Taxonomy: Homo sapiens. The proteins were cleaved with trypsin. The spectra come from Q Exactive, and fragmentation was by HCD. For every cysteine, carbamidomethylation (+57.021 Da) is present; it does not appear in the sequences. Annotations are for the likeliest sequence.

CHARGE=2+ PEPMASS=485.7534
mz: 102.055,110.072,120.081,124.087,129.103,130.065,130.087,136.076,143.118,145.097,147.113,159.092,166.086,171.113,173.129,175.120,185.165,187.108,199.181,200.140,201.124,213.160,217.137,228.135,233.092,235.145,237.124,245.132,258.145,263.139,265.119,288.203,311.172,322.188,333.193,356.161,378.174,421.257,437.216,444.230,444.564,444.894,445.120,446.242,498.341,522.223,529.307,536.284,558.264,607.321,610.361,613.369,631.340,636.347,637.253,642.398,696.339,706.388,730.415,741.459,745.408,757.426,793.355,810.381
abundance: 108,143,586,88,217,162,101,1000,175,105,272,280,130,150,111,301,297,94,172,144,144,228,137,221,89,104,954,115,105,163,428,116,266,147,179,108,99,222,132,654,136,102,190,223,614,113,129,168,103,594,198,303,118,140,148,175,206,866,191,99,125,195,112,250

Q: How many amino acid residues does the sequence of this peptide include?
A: Residue count: 8.

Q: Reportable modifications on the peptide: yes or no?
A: No, there is none to report.

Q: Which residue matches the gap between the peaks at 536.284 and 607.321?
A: Difference 71.037, in line with alanine (A) (residue mass 71.037).

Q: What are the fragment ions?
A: [(120.081, "immonium F"), (136.076, "immonium Y"), (175.120, "y1+"), (237.124, "a2+"), (265.119, "b2+"), (437.216, "y3+"), (536.284, "y4+"), (607.321, "y5+"), (706.388, "y6+")]

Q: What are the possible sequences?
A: TYVAVFDR
P(correct): 99%

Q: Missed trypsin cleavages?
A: None present.

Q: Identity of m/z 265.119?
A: The ion observed at m/z 265.119 is b2+. It represents the first 2 residues (TY), charge 1+.